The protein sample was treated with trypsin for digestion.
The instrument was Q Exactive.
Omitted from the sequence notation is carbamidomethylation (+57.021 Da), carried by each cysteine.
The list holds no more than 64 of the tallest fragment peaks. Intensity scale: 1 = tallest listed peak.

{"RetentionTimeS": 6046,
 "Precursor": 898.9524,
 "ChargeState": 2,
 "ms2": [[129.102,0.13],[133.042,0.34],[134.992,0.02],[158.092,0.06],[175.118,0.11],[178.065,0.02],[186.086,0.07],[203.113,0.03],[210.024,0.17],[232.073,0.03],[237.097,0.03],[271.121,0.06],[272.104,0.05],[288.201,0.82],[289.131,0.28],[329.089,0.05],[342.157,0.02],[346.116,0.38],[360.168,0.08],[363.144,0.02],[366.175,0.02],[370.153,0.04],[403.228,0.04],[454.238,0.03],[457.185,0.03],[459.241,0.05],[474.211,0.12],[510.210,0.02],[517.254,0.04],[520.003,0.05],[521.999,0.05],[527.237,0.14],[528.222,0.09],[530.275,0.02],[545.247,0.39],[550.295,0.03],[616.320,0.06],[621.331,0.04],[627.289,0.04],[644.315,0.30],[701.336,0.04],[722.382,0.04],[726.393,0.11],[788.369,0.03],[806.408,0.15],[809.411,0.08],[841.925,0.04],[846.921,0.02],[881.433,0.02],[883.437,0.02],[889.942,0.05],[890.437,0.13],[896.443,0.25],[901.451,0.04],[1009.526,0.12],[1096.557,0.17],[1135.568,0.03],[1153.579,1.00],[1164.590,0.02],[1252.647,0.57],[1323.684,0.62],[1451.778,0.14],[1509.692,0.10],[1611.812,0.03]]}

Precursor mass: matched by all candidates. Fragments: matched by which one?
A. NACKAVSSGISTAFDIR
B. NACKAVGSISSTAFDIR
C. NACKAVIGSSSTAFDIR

The peptide is NACKAVGSISSTAFDIR (B). The b and y ion matches total 21 for A, 27 for B and 23 for C.

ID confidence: 99%
Peak assignments:
imm. C(cam): 133.042
a2: 158.092
y1: 175.118
b2: 186.086
internal AC: 232.073
y2: 288.201
internal CK: 289.131
b3-NH3: 329.089
b3: 346.116
internal ACK: 360.168
y3: 403.228
b4-NH3: 457.185
b4: 474.211
a5: 517.254
b5-H2O: 527.237
b5-NH3: 528.222
b5: 545.247
y4: 550.295
a6: 616.320
y5: 621.331
b6-NH3: 627.289
b6: 644.315
b7: 701.336
y6: 722.382
y14(2+): 726.393
b8: 788.369
y15(2+): 806.408
y7: 809.411
y16(2+): 841.925
b9-H2O: 883.437
prec-H2O(2+): 889.942
prec-NH3(2+): 890.437
y8: 896.443
b9: 901.451
y9: 1009.526
y10: 1096.557
y11-H2O: 1135.568
y11: 1153.579
y12: 1252.647
y13: 1323.684
y14: 1451.778
b15: 1509.692
y15: 1611.812